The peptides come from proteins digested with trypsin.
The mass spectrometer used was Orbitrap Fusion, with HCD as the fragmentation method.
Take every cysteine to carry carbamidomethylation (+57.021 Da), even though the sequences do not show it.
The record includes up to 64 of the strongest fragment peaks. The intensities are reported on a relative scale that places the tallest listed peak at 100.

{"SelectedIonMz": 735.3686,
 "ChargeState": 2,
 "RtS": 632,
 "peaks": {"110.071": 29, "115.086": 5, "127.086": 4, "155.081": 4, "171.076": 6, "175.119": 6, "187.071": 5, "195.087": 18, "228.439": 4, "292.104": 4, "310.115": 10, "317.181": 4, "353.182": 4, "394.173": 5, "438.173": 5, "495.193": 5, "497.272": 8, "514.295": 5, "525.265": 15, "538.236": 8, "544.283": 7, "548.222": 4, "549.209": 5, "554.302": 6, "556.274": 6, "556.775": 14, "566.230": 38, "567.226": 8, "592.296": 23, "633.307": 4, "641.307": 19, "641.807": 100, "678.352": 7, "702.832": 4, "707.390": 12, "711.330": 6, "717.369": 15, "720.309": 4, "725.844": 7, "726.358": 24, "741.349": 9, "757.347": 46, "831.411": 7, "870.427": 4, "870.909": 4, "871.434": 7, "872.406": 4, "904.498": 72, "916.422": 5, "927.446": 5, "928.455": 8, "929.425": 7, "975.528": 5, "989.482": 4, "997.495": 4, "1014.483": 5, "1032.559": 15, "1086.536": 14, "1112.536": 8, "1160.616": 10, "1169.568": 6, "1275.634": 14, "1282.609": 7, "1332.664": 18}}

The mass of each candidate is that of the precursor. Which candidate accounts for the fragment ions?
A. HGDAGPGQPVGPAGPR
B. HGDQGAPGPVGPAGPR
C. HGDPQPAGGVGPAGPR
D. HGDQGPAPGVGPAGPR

B
A count of matched b and y ions gives 11 for A, 15 for B, 8 for C and 12 for D.

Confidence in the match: very high, 99%
What each peak is:
immonium H	110.071
y1	175.119
b2	195.087
b3-H2O	292.104
b3	310.115
b4	438.173
b5	495.193
a6	538.236
b6-H2O	548.222
b6-NH3	549.209
y6	554.302
b6	566.230
b8	720.309
p-H2O^2+	726.358
y10	904.498
b10	916.422
y11	975.528
y12	1032.559
y13	1160.616
y14	1275.634
y15	1332.664